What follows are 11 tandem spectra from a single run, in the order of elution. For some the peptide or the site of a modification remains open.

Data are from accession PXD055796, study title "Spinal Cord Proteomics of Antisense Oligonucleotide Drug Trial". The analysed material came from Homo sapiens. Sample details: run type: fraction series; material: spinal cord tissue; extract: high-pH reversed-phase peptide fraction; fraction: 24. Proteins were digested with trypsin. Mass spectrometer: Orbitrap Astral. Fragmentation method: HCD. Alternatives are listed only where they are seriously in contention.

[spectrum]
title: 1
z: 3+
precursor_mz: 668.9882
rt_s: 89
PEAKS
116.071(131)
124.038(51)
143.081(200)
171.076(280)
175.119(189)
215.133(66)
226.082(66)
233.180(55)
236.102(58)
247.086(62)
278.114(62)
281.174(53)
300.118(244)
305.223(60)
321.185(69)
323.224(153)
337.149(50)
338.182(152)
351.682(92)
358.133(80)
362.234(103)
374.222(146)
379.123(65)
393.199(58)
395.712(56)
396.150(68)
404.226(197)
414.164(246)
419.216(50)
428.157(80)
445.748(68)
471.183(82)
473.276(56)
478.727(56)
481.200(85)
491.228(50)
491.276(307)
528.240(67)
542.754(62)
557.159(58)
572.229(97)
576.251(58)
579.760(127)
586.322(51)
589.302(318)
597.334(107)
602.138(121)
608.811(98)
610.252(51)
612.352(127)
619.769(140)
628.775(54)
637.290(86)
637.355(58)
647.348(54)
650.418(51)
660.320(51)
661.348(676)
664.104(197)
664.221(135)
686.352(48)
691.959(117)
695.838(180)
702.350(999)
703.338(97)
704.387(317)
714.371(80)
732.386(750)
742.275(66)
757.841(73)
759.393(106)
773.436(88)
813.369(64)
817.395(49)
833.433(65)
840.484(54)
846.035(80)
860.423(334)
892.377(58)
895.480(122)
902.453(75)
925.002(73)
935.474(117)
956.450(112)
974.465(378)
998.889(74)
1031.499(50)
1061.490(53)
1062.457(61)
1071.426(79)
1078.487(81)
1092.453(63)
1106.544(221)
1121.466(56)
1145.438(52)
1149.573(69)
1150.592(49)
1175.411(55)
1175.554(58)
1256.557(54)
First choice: (tmtpro)-GEP(ox)GAP(ox)GENGTP(ox)GQTGAR (75%)
Ions assigned: y1 175.119; y4 404.226; y6 589.302; y7 702.350; y7^2+ 351.682; y9 860.423; y10 974.465; y13^2+ 637.290; y16^2+ 757.841; b1 362.234; b2 491.276; b4 661.348; b5 732.386; b7 902.453; b8 1031.499; y8-18^2+ 393.199; y10-18 956.450; y10-18^2+ 478.727; y13-17 1256.557; y13-17^2+ 628.775; y17-18^2+ 813.369; b2-18 473.276; b3-18 586.322; b5-18 714.371; a5 704.387; internal-P(ox)G-28 143.081; internal-P(ox)G 171.076; internal-EP(ox)G 300.118; internal-GENG 358.133; internal-P(ox)GEN 414.164; internal-P(ox)GENG 471.183; internal-P(ox)GQTGA 528.240; internal-P(ox)GENGT 572.229

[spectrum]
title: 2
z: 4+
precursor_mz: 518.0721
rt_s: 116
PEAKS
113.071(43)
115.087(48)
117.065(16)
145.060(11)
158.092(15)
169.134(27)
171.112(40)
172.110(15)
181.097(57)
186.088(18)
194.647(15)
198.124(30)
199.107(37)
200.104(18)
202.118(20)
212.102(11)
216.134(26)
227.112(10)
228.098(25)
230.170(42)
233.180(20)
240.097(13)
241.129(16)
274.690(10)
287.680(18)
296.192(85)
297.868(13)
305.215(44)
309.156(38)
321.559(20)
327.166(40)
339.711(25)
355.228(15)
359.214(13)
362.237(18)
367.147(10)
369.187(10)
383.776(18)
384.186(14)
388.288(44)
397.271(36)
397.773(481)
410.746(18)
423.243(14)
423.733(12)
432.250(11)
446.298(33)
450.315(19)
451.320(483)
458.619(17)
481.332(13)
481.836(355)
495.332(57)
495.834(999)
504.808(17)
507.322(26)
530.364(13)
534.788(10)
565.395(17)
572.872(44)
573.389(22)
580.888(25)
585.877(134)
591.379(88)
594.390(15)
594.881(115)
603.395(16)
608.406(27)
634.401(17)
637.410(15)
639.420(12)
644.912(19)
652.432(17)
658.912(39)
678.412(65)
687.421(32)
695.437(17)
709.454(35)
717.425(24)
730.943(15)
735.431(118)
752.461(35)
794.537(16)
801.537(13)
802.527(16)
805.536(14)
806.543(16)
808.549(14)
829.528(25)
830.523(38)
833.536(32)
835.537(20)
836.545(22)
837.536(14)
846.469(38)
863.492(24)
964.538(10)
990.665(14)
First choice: (tmtpro)-GK(tmtpro)PVPTQ(deam)GSRK(tmtpro) isolated at M+1 (85%)
Matched intensity: 52%; Source protein: 2',3'-cyclic-nucleotide 3'-phosphodiesterase (CNP, P09543); Species: Homo sapiens
Ions assigned: y1 451.320; b1 362.237; b2 794.537; b2^2+ 397.773; b3^2+ 446.298; b4 990.665; b4^2+ 495.834; b6^2+ 594.881; y5-17 863.492; y5-17^2+ 432.250; y6-17 964.538; b6-18^2+ 585.877; internal-GS-28 117.065; internal-GS 145.060; internal-PT-28 171.112; internal-PT-18 181.097; internal-PT 199.107; internal-K(tmtpro)P 530.364; intact tag 305.215

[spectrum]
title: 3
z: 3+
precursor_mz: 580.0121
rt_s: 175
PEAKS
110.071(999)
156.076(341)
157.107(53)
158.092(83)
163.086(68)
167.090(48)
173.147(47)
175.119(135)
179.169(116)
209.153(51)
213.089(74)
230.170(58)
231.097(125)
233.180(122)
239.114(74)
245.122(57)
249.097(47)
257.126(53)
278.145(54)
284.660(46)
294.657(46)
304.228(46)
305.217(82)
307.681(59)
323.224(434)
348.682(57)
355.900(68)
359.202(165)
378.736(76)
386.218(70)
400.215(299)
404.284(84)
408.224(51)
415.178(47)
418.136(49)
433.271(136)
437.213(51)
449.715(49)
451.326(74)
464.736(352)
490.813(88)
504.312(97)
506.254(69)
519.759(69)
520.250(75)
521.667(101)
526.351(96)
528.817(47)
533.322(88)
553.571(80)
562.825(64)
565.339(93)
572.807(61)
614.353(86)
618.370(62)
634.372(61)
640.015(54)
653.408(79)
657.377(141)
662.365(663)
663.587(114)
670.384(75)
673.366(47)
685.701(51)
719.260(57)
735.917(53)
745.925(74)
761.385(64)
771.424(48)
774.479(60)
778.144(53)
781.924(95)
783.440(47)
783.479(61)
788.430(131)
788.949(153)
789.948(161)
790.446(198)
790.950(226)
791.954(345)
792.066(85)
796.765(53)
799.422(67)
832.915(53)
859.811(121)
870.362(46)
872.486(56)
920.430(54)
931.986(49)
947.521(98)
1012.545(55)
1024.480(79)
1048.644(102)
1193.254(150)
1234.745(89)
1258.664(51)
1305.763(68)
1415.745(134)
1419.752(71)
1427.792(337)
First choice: (tmtpro)-QAWTGVK(tmtpro)PSR (80%)
Ions assigned: y1 175.119; y3 359.202; y7 1048.644; y8 1234.745; y9 1305.763; b1 433.271; b2 504.312; b6 947.521; y1-18 157.107; y1-17 158.092; y2-17 245.122; y4-17 774.479; b3-17 673.366; intact tag 305.217

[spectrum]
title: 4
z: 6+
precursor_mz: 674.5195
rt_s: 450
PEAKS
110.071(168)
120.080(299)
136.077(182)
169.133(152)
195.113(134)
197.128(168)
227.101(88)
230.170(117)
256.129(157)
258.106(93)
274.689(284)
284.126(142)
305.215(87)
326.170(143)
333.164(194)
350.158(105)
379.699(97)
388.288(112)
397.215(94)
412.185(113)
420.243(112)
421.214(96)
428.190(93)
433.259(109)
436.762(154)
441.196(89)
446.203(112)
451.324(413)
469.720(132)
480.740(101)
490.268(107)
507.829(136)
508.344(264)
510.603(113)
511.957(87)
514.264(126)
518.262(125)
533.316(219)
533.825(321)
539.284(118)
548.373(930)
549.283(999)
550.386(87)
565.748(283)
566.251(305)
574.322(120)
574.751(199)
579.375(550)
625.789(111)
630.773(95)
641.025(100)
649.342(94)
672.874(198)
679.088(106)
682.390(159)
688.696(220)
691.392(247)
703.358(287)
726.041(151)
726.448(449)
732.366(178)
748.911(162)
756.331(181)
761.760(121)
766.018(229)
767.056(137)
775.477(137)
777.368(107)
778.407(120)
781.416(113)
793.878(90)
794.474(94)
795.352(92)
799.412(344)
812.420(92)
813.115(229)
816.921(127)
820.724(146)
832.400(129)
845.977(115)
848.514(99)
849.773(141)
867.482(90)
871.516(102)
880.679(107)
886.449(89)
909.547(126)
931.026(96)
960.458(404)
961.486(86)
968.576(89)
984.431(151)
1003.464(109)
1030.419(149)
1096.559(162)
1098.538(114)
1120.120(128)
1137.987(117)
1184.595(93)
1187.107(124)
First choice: (tmtpro)-DEPGEQVELK(tmtpro)EEAEAPVEDGSQPPPPEPK(tmtpro) isolated at M+2 (90%)
Matched intensity: 30%; Source protein: Hypoxia up-regulated protein 1 (HYOU1, Q9Y4L1); Species: Homo sapiens
Ions assigned: y1 451.324; y2 548.373; y2^2+ 274.689; y5 871.516; y6 968.576; y7^2+ 533.316; b1 420.243; b2 549.283; b4 703.358; b5 832.400; b6 960.458; b10^2+ 867.482; b14^2+ 1096.559; internal-EPG 284.126; internal-PVE 326.170; internal-PGEQ 412.185; internal-PVED 441.196; internal-PPPPE 518.262; internal-K(tmtpro)EE 691.392; intact tag 305.215

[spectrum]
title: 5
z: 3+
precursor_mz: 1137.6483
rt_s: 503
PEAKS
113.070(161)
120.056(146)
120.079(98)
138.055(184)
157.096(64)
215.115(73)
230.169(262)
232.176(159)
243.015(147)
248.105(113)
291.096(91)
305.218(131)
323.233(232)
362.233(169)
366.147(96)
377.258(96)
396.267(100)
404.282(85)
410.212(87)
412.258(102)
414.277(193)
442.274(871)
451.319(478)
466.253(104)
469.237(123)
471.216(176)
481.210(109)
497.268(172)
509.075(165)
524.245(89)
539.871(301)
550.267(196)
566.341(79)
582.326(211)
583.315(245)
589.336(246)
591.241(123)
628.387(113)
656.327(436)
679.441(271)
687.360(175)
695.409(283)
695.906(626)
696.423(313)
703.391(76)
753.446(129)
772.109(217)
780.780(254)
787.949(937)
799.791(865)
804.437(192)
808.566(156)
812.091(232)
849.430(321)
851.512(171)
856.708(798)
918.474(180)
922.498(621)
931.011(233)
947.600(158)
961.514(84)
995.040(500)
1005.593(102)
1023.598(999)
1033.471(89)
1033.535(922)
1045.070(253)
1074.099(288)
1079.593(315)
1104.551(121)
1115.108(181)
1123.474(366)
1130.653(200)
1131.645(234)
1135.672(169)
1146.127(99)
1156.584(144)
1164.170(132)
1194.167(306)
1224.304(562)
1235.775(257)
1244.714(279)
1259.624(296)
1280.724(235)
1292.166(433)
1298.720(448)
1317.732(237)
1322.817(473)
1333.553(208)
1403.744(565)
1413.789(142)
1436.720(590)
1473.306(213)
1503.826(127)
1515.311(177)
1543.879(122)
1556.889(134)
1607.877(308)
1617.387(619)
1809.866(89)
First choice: (tmtpro)-HFNTGPK(tmtpro)PNSTAAGVSVIATTALDK(tmtpro) isolated at M+1 (98%)
Matched intensity: 26%; Source protein: Serine/threonine-protein kinase DCLK1 (DCLK1, O15075); Species: Homo sapiens
Ions assigned: y1 451.319; y2 566.341; y3 679.441; y5 851.512; y7 1023.598; b1 442.274; b2 589.336; b3 703.391; b4 804.437; b7^2+ 695.906; b12^2+ 931.011; b14^2+ 995.040; b18^2+ 1194.167; y7-18 1005.593; b12-17^2+ 922.498; b16-17^2+ 1079.593; b23-18^2+ 1413.789; a1 414.277; parent-17^3+ 1131.645; internal-PNSTA 471.216; Imm-F 120.079

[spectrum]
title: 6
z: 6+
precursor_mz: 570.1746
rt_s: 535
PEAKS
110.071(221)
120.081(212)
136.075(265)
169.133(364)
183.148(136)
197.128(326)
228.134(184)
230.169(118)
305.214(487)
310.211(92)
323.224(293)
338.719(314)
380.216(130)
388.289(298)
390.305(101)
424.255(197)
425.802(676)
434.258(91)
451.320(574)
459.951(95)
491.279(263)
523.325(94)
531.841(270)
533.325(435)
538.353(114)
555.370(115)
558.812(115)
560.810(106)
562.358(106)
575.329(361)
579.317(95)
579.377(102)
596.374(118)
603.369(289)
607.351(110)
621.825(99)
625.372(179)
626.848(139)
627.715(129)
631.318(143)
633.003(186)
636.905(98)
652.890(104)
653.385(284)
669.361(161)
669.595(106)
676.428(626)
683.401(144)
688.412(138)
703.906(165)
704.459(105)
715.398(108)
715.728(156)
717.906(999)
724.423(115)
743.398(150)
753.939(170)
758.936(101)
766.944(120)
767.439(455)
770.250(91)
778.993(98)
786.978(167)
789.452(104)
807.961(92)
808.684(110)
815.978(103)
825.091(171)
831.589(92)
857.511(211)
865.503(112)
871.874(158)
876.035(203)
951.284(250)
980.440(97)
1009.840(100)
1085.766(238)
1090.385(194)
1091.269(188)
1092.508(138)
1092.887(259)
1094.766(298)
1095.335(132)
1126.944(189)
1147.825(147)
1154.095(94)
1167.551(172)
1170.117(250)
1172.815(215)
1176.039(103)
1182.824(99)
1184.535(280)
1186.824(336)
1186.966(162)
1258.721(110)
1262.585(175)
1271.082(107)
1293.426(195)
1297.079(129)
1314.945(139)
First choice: (tmtpro)-LK(tmtpro)PDEGGEVPVLNVSYK(tmtpro)PQK(tmtpro) isolated at M+2 (98%)
Matched intensity: 31%; Source protein: ATP-binding cassette sub-family E member 1 (ABCE1, P61221); Species: Homo sapiens
Ions assigned: y1 451.320; y2 579.377; y3 676.428; y3^2+ 338.719; y11^3+ 627.715; b2^2+ 425.802; b4^2+ 531.841; b7^2+ 653.385; b8^2+ 717.906; b9^2+ 767.439; b11^2+ 865.503; y2-17 562.358; b4-17^2+ 523.325; b9-17^2+ 758.936; a1 390.305; internal-PVL 310.211; internal-PVLN 424.255; internal-SYK(tmtpro) 683.401; Imm-Y 136.075; intact tag 305.214

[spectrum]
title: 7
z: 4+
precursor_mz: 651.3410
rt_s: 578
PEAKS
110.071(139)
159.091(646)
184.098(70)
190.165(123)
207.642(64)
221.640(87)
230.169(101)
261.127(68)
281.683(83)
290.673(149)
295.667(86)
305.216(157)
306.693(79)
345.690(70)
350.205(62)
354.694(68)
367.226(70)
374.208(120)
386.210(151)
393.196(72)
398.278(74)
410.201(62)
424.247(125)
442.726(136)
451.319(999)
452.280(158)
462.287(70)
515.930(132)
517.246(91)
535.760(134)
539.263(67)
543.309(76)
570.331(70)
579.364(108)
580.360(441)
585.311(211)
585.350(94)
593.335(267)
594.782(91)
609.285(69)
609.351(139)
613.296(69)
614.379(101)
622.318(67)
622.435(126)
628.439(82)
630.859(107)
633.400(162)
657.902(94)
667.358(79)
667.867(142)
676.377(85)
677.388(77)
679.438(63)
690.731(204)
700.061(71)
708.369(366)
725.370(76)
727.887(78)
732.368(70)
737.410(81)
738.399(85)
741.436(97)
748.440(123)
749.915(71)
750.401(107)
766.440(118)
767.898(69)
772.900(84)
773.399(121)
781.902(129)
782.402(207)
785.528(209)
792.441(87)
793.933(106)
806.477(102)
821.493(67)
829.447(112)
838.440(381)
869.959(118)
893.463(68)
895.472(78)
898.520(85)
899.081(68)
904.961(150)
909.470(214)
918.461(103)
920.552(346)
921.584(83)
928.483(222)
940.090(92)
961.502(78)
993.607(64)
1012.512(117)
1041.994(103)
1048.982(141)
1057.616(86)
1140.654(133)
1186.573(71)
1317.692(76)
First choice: (tmtpro)-FQQLVHQM(ox)TELC(cam)WEK(tmtpro) isolated at M+1 (99%)
Matched intensity: 41%; Source protein: Mitochondrial import inner membrane translocase subunit Tim8 A (TIMM8A, O60220); Species: Homo sapiens
Ions assigned: y1 451.319; y2 580.360; y3 766.440; b1 452.280; b4 821.493; b5 920.552; b6 1057.616; b7^2+ 593.335; b10^2+ 781.902; b11^2+ 838.440; b12^2+ 918.461; y2-18^2+ 281.683; y3-18 748.440; b9-18^2+ 708.369; b10-18^2+ 772.900; b10-17^2+ 773.399; b11-18^2+ 829.447; b12-18^2+ 909.470; Imm-H 110.071; Imm-W 159.091; intact tag 305.216; b10^2+ isotope 782.402

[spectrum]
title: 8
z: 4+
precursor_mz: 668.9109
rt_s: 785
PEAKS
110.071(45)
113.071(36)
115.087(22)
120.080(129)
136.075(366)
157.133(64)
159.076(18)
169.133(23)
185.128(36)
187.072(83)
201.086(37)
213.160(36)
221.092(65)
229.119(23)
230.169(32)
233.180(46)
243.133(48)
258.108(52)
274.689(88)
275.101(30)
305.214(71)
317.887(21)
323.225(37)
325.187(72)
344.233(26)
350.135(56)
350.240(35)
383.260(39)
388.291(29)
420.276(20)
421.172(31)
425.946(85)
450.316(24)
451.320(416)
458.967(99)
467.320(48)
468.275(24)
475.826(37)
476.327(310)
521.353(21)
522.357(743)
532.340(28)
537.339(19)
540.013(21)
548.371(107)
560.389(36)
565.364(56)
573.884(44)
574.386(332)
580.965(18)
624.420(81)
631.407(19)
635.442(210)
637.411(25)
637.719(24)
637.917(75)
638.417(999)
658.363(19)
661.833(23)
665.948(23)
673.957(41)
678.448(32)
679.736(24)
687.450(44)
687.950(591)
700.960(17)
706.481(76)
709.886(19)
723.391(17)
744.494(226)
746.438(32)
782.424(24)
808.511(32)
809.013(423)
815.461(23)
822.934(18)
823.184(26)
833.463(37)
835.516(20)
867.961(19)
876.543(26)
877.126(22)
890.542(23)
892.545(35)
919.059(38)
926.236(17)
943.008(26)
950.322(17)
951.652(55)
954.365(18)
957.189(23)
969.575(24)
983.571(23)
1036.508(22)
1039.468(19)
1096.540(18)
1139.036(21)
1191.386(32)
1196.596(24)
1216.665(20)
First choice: (tmtpro)-K(tmtpro)LTPVQVLEYGEAIAK(tmtpro) isolated at M+1 (99%)
Matched intensity: 71%; Source protein: Sorbin and SH3 domain-containing protein 1 (SORBS1, Q9BX66); Species: Homo sapiens
Ions assigned: y1 451.320; y2 522.357; y3 635.442; y4 706.481; y5 835.516; y6 892.545; b3 951.652; b3^2+ 476.327; b5^2+ 574.386; b6^2+ 638.417; b7^2+ 687.950; b8^2+ 744.494; b9^2+ 809.013; b10^2+ 890.542; b11^2+ 919.059; b12^2+ 983.571; b3-18^2+ 467.320; internal-AI-28 157.133; internal-GE-28 159.076; internal-AI 185.128; internal-GE 187.072; internal-EA 201.086; internal-VL 213.160; internal-YG 221.092; internal-LE 243.133; internal-GEA 258.108; internal-PVQ 325.187; internal-EYG 350.135; internal-YGEA 421.172; internal-PVQVL 537.339; Imm-Y 136.075; intact tag 305.214

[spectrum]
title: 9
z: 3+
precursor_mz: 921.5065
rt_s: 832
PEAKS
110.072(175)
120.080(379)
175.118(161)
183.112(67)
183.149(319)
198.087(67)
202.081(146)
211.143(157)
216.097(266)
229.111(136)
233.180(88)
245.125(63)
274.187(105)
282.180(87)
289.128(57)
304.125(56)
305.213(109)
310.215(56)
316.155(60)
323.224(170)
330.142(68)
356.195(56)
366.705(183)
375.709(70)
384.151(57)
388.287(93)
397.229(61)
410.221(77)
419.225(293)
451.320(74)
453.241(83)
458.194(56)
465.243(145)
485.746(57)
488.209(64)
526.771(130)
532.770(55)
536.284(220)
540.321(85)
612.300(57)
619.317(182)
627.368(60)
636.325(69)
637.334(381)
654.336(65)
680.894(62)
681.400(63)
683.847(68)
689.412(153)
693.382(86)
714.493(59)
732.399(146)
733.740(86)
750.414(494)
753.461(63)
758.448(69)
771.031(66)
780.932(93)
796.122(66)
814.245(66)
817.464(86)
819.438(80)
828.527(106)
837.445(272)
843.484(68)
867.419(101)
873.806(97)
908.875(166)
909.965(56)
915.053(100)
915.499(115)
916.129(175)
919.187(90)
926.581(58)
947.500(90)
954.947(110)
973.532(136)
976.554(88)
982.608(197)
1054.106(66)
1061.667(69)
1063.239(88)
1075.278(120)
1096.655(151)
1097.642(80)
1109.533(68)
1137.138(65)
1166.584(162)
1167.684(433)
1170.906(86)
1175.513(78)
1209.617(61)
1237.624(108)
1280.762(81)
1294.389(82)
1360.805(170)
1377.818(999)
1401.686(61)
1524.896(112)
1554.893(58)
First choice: (tmtpro)-C(cam)ATLSQSGGAFPIANGPNLTLLVR isolated at M+1 (99%)
Matched intensity: 57%; Source protein: Ubiquitin-protein ligase E3C (UBE3C, Q15386); Species: Homo sapiens
Ions assigned: y1 175.118; y2 274.187; y6 714.493; y7 828.527; y9 982.608; y10 1096.655; y11 1167.684; y12 1280.762; y13 1377.818; y13^2+ 689.412; y14 1524.896; b1 465.243; b2 536.284; b3 637.334; b4 750.414; b5 837.445; b9 1166.584; b10 1237.624; y10-17^2+ 540.321; y13-17 1360.805; y13-17^2+ 680.894; y21-18^2+ 1054.106; b3-18 619.317; b4-18 732.399; b5-18 819.438; b6-18 947.500; a10 1209.617; parent-17^3+ 915.499; internal-PI-28 183.149; internal-SQ-18 198.087; internal-SGG 202.081; internal-PI 211.143; internal-SQ 216.097; internal-PIA 282.180; internal-QSGG 330.142; internal-IANG 356.195; Imm-F 120.080; intact tag 305.213; y13-17^2+ isotope 681.400

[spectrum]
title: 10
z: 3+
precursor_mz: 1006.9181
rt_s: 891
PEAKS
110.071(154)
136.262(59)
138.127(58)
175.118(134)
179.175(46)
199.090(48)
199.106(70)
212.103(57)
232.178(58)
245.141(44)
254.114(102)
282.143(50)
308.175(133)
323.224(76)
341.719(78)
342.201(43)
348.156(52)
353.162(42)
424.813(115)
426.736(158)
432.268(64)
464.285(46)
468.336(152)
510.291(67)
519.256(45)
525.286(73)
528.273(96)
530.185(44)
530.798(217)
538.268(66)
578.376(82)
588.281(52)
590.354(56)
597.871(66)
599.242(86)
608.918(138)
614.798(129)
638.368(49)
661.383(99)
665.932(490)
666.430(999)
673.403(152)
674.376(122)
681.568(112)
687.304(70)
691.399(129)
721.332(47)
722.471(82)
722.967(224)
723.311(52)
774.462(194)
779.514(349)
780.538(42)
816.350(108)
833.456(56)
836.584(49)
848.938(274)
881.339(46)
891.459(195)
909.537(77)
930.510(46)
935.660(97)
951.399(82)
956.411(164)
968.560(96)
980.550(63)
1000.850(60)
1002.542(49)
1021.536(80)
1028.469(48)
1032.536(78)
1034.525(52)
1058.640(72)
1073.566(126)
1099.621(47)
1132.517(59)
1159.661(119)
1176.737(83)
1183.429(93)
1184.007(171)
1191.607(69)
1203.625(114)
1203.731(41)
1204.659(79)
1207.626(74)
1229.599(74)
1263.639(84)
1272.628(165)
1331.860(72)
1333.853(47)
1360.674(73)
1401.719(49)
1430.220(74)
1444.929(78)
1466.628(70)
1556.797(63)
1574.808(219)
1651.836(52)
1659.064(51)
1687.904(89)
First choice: (tmtpro)-K(tmtpro)VVPLADIITPNQFEAELLSGR (99%)
Matched intensity: 31%; Source protein: Pyridoxal kinase (PDXK, O00764); Species: Homo sapiens
Ions assigned: y1 175.118; y6 674.376; y9 1021.536; y11 1263.639; y12 1360.674; y14 1574.808; y15 1687.904; b2 836.584; b3 935.660; b3^2+ 468.336; b6^2+ 608.918; b7 1331.860; b7^2+ 666.430; b8 1444.929; b8^2+ 722.967; b9^2+ 779.514; b10 1659.064; y14-18 1556.797; internal-DII 342.201; internal-FEA 348.156; internal-PLADI 510.291

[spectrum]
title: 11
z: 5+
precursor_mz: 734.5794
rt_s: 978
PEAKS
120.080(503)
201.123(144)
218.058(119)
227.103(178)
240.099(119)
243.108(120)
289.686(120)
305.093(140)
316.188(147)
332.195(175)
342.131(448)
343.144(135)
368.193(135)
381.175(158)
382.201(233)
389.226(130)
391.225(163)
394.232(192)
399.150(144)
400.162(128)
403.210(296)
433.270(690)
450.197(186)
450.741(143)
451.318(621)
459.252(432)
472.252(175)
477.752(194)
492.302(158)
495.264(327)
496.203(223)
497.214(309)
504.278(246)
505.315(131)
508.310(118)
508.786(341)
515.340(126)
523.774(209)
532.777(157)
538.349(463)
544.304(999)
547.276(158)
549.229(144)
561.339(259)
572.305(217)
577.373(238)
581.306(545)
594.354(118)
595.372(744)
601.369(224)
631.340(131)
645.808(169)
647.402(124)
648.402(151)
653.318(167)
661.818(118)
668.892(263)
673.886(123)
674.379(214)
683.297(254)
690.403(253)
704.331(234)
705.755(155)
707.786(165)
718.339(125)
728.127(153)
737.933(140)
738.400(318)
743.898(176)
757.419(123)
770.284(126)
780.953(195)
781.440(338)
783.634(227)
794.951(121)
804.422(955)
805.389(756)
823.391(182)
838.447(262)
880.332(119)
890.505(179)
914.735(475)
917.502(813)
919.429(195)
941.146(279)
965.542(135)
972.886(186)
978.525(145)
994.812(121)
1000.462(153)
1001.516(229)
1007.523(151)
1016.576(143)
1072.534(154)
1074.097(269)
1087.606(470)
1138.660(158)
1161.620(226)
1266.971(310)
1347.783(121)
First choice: (tmtpro)-QQQDLVAFLQLVGC(cam)SLQGGC(cam)PGPEDAGSK(tmtpro) isolated at M+1 (99%)
Matched intensity: 48%; Source protein: Gasdermin-E (GSDME, O60443); Species: Homo sapiens
Ions assigned: y1 451.318; y2 538.349; y3 595.372; y5 781.440; y5^2+ 391.225; y7 1007.523; y7^2+ 504.278; y8^2+ 532.777; y9 1161.620; y9^2+ 581.306; y12^2+ 718.339; b1 433.270; b2 561.339; b4 804.422; b5 917.502; b6 1016.576; b7 1087.606; b9 1347.783; y3-18 577.373; y4-18 648.402; y7-18^2+ 495.264; y8-18^2+ 523.774; y9-18^2+ 572.305; b2-17 544.304; internal-SL 201.123; internal-GC(cam) 218.058; internal-PE 227.103; internal-QGG 243.108; internal-GC(cam)S 305.093; internal-AFL 332.195; internal-PED 342.131; internal-PGPE 381.175; internal-GPED 399.150; internal-PGPED 496.203; Imm-F 120.080